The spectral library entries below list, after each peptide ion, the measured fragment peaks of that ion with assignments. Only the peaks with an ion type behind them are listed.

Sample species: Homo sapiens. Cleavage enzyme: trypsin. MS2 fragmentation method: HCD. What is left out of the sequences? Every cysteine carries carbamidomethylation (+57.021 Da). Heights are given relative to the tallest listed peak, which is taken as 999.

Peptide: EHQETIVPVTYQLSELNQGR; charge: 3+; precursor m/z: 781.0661
169.134 69 int. VP-CO
175.119 28 y1+
197.129 79 int. VP
232.141 73 y2+
237.124 70 int. TY-CO
265.119 51 int. TY
267.109 50 b2+
280.166 159 int. PVT-H2O
292.130 110 int. YQ
298.177 128 int. PVT
360.200 63 y3+
393.178 81 int. TYQ
395.169 46 b3+
467.737 46 b8++
474.244 250 y4+
513.772 51 y9-H2O++
524.212 47 b4+
558.790 35 b10-H2O++
567.795 35 b10++
587.328 265 y5+
589.300 186 int. PVTYQ
607.249 72 b5-H2O+
625.260 93 b5+
640.322 51 b11-H2O++
702.384 55 int. PVTYQL
716.371 241 y6+
720.333 201 b6-H2O+
738.344 284 b6+
743.889 36 y13-H2O++
744.386 45 y13-NH3++
752.894 100 y13++
769.899 27 b13++
785.393 43 y7-H2O+
786.380 43 y7-NH3+
803.403 966 y7+
809.417 44 a7+
819.402 196 b7-H2O+
837.413 999 b7+
898.476 32 y8-H2O+
899.465 36 y8-NH3+
916.488 578 y8+
1026.536 29 y9-H2O+
1027.522 95 y9-NH3+
1033.535 160 b9+
1044.546 289 y9+
1116.572 111 b10-H2O+
1134.583 108 b10+
1207.610 148 y10+
1279.635 35 b11-H2O+
1291.636 37 y11-NH3+
1297.646 43 b11+
1308.658 156 y11+
1425.706 38 b12+
1504.780 59 y13+
Confidence: 0.99